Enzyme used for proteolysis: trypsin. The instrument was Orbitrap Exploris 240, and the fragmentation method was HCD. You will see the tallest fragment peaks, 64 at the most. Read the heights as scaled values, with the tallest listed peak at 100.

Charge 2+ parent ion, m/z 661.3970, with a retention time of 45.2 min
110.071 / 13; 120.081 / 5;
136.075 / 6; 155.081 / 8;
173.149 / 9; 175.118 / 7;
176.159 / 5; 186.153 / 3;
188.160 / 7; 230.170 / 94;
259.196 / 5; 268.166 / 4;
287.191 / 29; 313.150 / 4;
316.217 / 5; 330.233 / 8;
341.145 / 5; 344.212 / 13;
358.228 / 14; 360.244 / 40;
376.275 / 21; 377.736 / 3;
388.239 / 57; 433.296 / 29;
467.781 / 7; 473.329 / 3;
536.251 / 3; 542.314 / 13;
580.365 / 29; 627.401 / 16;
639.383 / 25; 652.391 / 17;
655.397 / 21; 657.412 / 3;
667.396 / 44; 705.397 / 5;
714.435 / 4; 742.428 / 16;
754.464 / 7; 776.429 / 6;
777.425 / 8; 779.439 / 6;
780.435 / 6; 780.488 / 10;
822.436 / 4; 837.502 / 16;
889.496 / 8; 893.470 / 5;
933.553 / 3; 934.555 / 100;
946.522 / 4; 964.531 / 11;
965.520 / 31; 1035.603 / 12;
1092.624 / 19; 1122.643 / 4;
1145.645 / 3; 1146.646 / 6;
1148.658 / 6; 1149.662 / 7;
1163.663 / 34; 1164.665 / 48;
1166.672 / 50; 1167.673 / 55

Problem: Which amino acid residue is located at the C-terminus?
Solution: The residue is lysine (K).

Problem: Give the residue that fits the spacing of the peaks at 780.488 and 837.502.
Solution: The separation is 57.014, consistent with glycine (G) at residue mass 57.021.

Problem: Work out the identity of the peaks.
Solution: [(376.275, "y1 +K(+229.16)"), (433.296, "y2 +G"), (580.365, "y3 +F"), (667.396, "y4 +S"), (780.488, "y5 +L"), (837.502, "y6 +G"), (934.555, "y7 +P"), (467.781, "y7++"), (1035.603, "y8 +T"), (287.191, "b1 +(+229.16)-G"), (388.239, "b2 +T"), (542.314, "b4 +PG"), (655.397, "b5 +L"), (742.428, "b6 +S"), (889.496, "b7 +F"), (946.522, "b8 +G"), (259.196, "a1"), (360.244, "a2"), (627.401, "a5"), (714.435, "a6"), (652.391, "precursor-H2O++"), (155.081, "internal PG"), (268.166, "internal PGL"), (120.081, "Imm-F"), (230.170, "cleaved tag")]

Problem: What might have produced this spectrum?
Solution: (+229.16)-GTPGLSFGK(+229.16)
Reliability: high

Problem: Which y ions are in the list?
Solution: y1, y2, y3, y4, y5, y6, y7 and y8.

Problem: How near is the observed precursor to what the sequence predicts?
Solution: m/z calculated: 661.3976. Resulting error: -1.0 ppm.

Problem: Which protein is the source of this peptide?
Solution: Isobutyryl-CoA dehydrogenase, mitochondrial (Acad8, Q9D7B6), residues 221 to 229.

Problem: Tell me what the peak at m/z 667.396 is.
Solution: The ion at m/z 667.396 is y4, corresponding to the last 4 residues (SFGK), charge 1+.